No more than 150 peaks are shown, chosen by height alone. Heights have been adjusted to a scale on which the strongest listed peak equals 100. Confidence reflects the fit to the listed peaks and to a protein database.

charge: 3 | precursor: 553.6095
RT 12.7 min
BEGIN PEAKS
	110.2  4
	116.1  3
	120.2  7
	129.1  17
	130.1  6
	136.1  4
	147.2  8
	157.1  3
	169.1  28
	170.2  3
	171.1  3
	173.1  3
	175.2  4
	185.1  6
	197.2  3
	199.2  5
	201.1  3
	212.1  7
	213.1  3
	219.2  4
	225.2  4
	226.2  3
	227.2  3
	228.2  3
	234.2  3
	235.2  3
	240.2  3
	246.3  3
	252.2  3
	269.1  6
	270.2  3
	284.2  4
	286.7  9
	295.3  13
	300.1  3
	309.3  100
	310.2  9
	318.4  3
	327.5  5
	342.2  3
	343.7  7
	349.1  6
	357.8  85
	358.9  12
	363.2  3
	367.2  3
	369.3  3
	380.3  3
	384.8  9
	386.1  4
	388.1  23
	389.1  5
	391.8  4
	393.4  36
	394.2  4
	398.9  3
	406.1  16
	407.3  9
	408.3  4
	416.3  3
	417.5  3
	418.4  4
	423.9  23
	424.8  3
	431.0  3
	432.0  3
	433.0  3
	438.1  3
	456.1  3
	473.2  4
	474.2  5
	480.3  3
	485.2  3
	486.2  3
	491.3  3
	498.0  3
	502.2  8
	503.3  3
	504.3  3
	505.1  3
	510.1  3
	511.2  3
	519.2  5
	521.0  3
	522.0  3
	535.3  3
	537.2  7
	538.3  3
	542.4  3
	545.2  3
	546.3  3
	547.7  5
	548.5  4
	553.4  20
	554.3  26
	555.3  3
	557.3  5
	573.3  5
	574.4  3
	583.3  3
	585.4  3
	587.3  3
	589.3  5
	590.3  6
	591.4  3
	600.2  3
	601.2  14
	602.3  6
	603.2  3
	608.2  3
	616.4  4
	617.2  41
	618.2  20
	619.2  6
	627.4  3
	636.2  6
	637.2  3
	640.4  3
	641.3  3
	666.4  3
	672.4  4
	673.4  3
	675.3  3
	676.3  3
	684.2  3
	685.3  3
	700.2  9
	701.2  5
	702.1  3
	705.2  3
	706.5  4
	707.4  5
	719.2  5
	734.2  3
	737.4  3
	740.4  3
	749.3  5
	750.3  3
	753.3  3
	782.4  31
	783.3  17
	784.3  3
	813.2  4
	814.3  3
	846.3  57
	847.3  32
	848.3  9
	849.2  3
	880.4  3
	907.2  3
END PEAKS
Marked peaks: 147.2 -> y1, 416.3 -> y4, 749.3 -> y7, 846.3 -> y8, 423.9 -> y8^2, 269.1 -> b2, 406.1 -> b3, 617.2 -> b5, 309.3 -> b5^2, 357.8 -> b6^2, 129.1 -> y1-18, 388.1 -> b3-18, 389.1 -> b3-18 isotope, 618.2 -> b5 isotope, 750.3 -> y7 isotope, 847.3 -> y8 isotope
Likeliest peptide: HMHPNPVPGEM[+15.9949]AVVK - very high, 99%
Modified residues: oxidation on M11; Precursor error: -0.1 ppm; Intensity explained: 39%; Bonds covered: 8 of 14; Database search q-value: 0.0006; Measured neutral mass: 1657.807 Da; Residues the ladder does not order: H1-M2, P4-N5, G9-M11, A12-V14

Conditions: Species listed for the study: Drosophila melanogaster and Homo sapiens. Nuclear extracts, anti-FLAG agarose immunoprecipitation, S-Trap digestion with trypsin; nanoLC-MS/MS on C18 PepMap column, Orbitrap Fusion, positive mode top-speed DDA with ion-trap CID MS/MS, label free. Sample conditions: strain: S2. For digestion, trypsin was used. Run on Orbitrap Fusion. Fragment masses are of low resolution, good to about 0.5 m/z.